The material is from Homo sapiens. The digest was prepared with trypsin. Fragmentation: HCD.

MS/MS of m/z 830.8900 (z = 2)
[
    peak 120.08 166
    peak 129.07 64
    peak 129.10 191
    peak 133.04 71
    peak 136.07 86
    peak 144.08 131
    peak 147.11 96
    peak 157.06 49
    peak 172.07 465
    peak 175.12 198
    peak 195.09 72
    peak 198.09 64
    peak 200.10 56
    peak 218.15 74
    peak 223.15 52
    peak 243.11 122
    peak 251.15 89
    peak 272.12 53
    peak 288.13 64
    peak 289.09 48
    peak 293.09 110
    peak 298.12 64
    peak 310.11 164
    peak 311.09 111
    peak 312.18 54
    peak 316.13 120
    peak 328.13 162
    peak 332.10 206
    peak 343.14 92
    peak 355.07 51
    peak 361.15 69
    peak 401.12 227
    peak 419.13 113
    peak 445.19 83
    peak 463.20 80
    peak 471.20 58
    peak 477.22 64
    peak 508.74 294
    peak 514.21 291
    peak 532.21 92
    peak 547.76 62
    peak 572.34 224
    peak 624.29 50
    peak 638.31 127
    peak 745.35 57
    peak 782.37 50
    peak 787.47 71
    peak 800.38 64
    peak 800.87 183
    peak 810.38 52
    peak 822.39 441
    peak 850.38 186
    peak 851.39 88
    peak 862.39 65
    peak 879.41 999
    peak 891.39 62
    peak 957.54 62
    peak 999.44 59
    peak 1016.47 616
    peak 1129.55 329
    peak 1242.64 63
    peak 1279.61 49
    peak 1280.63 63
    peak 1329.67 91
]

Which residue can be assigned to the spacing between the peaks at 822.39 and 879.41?
Gap 57.02: glycine (G), residue mass 57.02.

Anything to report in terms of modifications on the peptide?
Yes, report carbamylation on the N-terminus, carbamidomethylation on C2 and carbamidomethylation on C13.

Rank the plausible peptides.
{"(+43.01)-QC(+57.02)SILHGPTFAAC(+57.02)R": "very strong, 99%"}

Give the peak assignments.
879.41	y8
1016.47	y9
172.07	b1
822.39	y7
1129.55	y10
508.74	y9^2
514.21	b4-H2O
401.12	b3-H2O
332.10	b2
175.12	y1
120.08	immonium F
144.08	a1
419.13	b3
532.21	b4
1329.67	y12
251.15	int. LH
195.09	int. HG
133.04	immonium C(cam)
361.15	int. C(+57.02)SI
862.39	y8-NH3
477.22	y4
1242.64	y11
999.44	y9-NH3
745.35	y13^2
223.15	int. LH-CO
782.37	b6
624.29	y5

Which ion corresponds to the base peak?
The ion observed at m/z 879.41 is y8. It represents the last 8 residues (GPTFAACR), charge 1+.

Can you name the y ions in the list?
y1, y4, y5, y7, y8, y9, y10, y11, y12 and y13.

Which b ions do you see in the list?
b1, b2, b3, b4 and b6.

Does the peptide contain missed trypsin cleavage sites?
Missed sites: 0.